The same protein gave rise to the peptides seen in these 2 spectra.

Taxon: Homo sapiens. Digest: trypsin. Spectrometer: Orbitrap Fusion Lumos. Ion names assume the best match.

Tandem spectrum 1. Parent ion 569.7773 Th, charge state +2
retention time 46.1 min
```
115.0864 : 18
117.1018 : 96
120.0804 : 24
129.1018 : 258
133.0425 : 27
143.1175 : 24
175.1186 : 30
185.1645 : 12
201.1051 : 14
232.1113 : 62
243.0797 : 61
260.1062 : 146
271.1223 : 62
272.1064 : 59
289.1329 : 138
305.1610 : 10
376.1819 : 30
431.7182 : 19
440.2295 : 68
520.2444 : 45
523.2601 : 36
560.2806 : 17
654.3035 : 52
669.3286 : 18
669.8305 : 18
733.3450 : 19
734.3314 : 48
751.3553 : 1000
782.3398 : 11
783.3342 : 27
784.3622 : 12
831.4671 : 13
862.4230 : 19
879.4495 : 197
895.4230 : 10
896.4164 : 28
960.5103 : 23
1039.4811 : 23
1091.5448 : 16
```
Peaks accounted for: 175.12 -> y1 +R, 523.26 -> y4 +SNF, 654.30 -> y5 +M, 751.36 -> y6 +P, 376.18 -> y6++, 879.45 -> y7 +K, 440.23 -> y7++, 1039.48 -> y8 +C[Carbamidomethyl], 520.24 -> y8++, 260.11 -> b2 +VC[Carbamidomethyl], 305.16 -> y2-NH3, 733.35 -> y6-H2O, 734.33 -> y6-NH3, 862.42 -> y7-NH3, 431.72 -> y7-NH3++, 232.11 -> a2, 289.13 -> int C[Carbamidomethyl]K, 120.08 -> imm F, 133.04 -> imm C(cam)
Putative IDs:
#1 VC[Carbamidomethyl]KPMSNFR	secure, 99%

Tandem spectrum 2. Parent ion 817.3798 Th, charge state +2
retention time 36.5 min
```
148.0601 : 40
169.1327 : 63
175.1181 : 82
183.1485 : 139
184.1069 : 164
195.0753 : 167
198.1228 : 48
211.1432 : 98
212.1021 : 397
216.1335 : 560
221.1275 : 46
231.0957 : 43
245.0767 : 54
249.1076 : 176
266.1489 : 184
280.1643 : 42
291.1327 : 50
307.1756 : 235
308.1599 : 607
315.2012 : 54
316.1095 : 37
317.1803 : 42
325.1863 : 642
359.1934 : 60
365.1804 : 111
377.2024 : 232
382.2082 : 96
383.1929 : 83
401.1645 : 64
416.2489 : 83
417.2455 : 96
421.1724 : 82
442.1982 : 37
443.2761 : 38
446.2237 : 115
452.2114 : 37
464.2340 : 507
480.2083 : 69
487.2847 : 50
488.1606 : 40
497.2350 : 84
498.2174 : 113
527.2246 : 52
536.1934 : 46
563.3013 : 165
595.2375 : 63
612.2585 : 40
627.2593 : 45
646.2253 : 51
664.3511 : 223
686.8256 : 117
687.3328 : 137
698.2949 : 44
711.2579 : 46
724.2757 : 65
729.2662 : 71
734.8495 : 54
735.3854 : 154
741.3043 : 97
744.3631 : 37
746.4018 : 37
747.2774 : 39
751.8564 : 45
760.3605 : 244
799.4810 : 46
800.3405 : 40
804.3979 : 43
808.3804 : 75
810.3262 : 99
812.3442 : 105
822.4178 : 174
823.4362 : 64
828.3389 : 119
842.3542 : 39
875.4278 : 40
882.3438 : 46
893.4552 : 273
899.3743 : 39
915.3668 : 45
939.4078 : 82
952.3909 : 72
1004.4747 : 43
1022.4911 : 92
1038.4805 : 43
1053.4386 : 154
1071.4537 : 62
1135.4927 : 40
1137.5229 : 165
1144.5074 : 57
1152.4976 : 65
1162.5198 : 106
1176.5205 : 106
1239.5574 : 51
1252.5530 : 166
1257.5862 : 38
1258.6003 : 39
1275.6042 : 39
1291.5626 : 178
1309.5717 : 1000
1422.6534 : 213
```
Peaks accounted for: 148.06 -> y1 +E, 249.11 -> y2 +T, 377.20 -> y3 +K, 464.23 -> y4 +S, 563.30 -> y5 +V, 664.35 -> y6 +T, 735.39 -> y7 +A, 822.42 -> y8 +S, 893.46 -> y9 +A, 1022.49 -> y10 +E, 1137.52 -> y11 +D, 1252.55 -> y12 +D, 1309.57 -> y13 +G, 1422.65 -> y14 +L, 760.36 -> y15++ +P, 212.10 -> b2 +NP, 325.19 -> b3 +L, 382.21 -> b4 +G, 497.24 -> b5 +D, 612.26 -> b6 +D, 741.30 -> b7 +E, 812.34 -> b8 +A, 899.37 -> b9 +S, 1071.45 -> b11 +AT, 231.10 -> y2-H2O, 359.19 -> y3-H2O, 446.22 -> y4-H2O, 1291.56 -> y13-H2O, 195.08 -> b2-NH3, 307.18 -> b3-H2O, 308.16 -> b3-NH3, 365.18 -> b4-NH3, 480.21 -> b5-NH3, 595.24 -> b6-NH3, 724.28 -> b7-NH3, 882.34 -> b9-NH3, 952.39 -> b10-H2O, 1053.44 -> b11-H2O, 1239.56 -> b13-H2O, 734.85 -> b15-H2O++, 184.11 -> a2, 808.38 -> p-H2O++, 183.15 -> int PL-CO, 198.12 -> int SK-H2O, 211.14 -> int PL, 216.13 -> int SK, 245.08 -> int DE, 315.20 -> int VSK, 317.18 -> int SKT, 383.19 -> int PLGD, 401.16 -> int LGDD, 416.25 -> int TVSK, 498.22 -> int PLGDD, 627.26 -> int PLGDDE
Putative IDs:
#1 NPLGDDEASATVSKTE	secure, 99%

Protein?
Rhodopsin (RHO, P08100).

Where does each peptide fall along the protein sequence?
VCKPMSNFR (139-147), NPLGDDEASATVSKTE (326-341).

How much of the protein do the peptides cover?
The sequence coverage is 25 of 348 residues, equal to 7%.